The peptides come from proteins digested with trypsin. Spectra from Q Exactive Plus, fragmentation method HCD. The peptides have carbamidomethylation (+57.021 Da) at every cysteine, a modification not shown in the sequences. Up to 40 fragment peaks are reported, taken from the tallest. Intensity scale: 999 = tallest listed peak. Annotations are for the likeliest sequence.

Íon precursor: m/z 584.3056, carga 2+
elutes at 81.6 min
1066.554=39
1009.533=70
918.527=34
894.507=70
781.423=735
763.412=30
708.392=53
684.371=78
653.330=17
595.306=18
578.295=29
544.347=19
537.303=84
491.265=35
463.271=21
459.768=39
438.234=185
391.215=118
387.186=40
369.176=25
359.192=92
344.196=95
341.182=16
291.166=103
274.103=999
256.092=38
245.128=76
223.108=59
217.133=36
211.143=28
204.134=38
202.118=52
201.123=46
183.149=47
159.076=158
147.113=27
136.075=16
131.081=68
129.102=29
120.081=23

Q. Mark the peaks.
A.
  147.113 y1+ +K
  204.134 y2+ +G
  291.166 y3+ +S
  438.234 y4+ +F
  537.303 y5+ +V
  684.371 y6+ +F
  781.423 y7+ +P
  391.215 y7++
  894.507 y8+ +L
  1009.533 y9+ +D
  1066.554 y10+ +G
  159.076 b2+ +TG
  274.103 b3+ +D
  387.186 b4+ +L
  129.102 y1-H2O+
  763.412 y7-H2O+
  256.092 b3-H2O+
  369.176 b4-H2O+
  131.081 a2+
  359.192 a4+
  183.149 int(LP-CO)
  211.143 int(LP)
  217.133 int(PF-CO)
  245.128 int(PF)
  344.196 int(PFV)
  491.265 int(PFVF)
  578.295 int(PFVFS)
  120.081 immonium F

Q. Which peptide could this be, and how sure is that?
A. TGDLPFVFSGK 99%

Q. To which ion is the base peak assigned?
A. The peak at m/z 274.103 is the ion b3+, which here means the first 3 residues (TGD), charge 1+.

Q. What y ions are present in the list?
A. y1, y2, y3, y4, y5, y6, y7, y8, y9 and y10.

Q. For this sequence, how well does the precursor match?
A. Calculated m/z: 584.3059; error: -0.5 ppm.